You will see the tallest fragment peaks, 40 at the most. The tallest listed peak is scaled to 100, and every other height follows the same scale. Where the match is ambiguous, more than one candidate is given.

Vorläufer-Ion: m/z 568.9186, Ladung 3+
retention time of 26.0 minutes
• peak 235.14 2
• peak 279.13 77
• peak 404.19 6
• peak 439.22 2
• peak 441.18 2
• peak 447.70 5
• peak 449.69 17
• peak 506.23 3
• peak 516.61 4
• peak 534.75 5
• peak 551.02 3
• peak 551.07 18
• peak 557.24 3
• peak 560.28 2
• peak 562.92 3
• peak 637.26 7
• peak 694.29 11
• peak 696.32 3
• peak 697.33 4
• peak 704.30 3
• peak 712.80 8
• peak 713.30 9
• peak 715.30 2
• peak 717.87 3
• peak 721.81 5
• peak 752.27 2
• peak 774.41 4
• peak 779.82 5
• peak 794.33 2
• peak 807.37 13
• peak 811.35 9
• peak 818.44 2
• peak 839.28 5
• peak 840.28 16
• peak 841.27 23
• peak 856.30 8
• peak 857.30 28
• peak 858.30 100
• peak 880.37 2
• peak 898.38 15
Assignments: y3 +YEK 439.22, y5 +QE 696.32, y6 +D 811.35, y7 +S 898.38, y7++ 449.69, y9++ +GL 534.75, y12++ +QDM 721.81, b5 637.26, b6 +G 694.29, b7 +L 807.37, y7-H2O 880.37, y7-NH3++ 441.18, y12-H2O++ 712.80, a2 235.14, p-H2O+++ 562.92, y12-H2O++ iso1 713.30
Peptide candidates:
* VYQDMGLSDQEYEK (99%)
Calculated monoisotopic mass: 1703.7349 Da
Share of listed intensity explained: 26%
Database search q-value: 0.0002
From protein: Phosphoribosylformylglycinamidine synthase subunit PurL (purL, P65900)
Order not fixed by the main ion series: V1-Y2, Q3-M5, Q10-E11, Y12-K14

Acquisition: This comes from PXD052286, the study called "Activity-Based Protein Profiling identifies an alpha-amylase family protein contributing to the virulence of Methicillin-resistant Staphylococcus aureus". Sample: Staphylococcus aureus. Experimental condition: strain: USA300 JE2; material: cells; medium: tryptic soy agar with 100 mM MgCl2; time: 24 h growth; extract: streptavidin enrichment of probe-labelled proteins. The proteins underwent trypsin digestion. Mass spectrometer: LTQ Orbitrap. Fragmentation method: CID.